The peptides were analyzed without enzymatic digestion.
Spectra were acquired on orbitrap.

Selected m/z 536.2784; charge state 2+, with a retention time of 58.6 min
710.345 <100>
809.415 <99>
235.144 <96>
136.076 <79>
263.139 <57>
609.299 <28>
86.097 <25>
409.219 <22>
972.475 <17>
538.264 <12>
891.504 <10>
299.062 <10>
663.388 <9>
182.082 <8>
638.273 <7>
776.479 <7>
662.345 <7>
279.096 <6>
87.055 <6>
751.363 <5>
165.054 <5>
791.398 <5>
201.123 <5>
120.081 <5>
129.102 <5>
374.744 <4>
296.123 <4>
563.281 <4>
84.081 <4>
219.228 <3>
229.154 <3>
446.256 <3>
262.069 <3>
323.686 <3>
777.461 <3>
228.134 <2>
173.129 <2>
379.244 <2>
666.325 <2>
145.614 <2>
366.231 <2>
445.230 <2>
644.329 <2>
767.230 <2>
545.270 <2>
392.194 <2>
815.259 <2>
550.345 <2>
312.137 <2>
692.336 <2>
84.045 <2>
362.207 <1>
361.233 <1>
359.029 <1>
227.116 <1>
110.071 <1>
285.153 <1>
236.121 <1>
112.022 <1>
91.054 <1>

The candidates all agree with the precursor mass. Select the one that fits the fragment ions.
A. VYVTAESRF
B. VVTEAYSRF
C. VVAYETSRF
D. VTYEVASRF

VYVTAESRF, listed as A. Match counts for b and y ions: 8 for A, 2 for B, 2 for C and 3 for D.

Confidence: 0.99
Annotated peaks: 409.22 [y3]; 538.26 [y4]; 609.30 [y5]; 710.35 [y6]; 809.42 [y7]; 972.48 [y8]; 263.14 [b2]; 362.21 [b3]; 392.19 [y3-NH3]; 692.34 [y6-H2O]; 791.40 [y7-H2O]; 235.14 [a2]; 173.13 [int. VT-CO]; 201.12 [int. VT]; 84.05 [imm. E-H2O]; 120.08 [imm. F]; 136.08 [imm. Y]